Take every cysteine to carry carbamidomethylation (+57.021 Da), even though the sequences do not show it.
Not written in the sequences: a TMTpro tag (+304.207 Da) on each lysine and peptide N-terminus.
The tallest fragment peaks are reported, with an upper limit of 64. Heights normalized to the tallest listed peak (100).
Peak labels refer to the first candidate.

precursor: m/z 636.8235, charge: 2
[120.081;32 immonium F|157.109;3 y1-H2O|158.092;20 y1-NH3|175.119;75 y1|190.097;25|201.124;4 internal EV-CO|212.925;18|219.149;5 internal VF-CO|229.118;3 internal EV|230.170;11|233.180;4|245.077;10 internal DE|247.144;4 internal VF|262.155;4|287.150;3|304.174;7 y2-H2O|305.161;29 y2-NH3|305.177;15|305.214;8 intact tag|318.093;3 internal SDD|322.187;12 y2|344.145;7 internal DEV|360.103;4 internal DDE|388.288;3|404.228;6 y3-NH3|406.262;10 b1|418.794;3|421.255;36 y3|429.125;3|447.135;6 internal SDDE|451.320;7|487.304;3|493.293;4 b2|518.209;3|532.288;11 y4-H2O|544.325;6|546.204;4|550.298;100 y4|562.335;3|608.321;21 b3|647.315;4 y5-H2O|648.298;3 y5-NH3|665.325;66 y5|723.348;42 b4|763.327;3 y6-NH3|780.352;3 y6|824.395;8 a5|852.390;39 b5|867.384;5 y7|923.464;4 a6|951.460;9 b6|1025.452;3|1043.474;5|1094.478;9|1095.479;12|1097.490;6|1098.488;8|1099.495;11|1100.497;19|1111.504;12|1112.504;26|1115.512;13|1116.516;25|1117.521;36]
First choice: TSDDEVFR (0.99)
Formula: C48[13C]7H86N12[15N]2O20
Explained intensity: 67%
Bond coverage: 7 of 7
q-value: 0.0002
Observed mass: 1271.632 Da

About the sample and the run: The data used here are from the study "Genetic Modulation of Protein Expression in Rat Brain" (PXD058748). Sample species: Rattus norvegicus. Sample details: material: whole brain. The protease used was trypsin. The instrument in this experiment was Orbitrap Fusion; ions were fragmented by HCD.